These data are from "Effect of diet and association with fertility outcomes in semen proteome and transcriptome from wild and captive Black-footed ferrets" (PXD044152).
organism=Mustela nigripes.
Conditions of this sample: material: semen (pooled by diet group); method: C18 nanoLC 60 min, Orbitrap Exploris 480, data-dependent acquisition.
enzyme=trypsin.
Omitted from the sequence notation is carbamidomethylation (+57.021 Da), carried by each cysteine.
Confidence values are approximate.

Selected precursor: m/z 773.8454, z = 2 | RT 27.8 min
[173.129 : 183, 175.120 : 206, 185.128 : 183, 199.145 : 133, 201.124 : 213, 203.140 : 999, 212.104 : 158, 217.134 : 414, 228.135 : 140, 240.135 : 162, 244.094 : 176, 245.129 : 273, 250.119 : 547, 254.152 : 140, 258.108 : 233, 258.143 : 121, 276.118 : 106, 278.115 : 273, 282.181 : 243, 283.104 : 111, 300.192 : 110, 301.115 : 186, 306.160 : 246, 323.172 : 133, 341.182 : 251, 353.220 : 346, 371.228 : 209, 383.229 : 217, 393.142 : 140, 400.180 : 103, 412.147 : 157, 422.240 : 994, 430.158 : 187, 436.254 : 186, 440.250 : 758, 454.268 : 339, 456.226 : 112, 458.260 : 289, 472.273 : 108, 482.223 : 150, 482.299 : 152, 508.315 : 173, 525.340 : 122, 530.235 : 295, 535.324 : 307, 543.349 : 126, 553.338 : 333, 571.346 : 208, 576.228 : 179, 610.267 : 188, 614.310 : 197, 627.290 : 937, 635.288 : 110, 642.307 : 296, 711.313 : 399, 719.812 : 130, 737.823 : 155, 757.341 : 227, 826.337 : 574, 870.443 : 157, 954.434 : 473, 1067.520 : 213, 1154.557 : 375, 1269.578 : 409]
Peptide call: NYDSLKDFEEMR, high
Mass error: -0.5 ppm | Share of listed intensity explained: 24% | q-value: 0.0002 | Protein: Cytochrome c oxidase subunit 6C (G9L0C4) | Precursor neutral mass: 1545.676 Da | Order not shown by the fragments: N1-Y2, F8-E10
Ions assigned: 175.12 y1; 250.12 a2; 278.12 b2; 306.16 y2; 393.14 b3; 576.23 b5-NH3; 635.29 y10²⁺; 711.31 y5; 826.34 y6; 954.43 y7; 1067.52 y8; 1154.56 y9; 1269.58 y10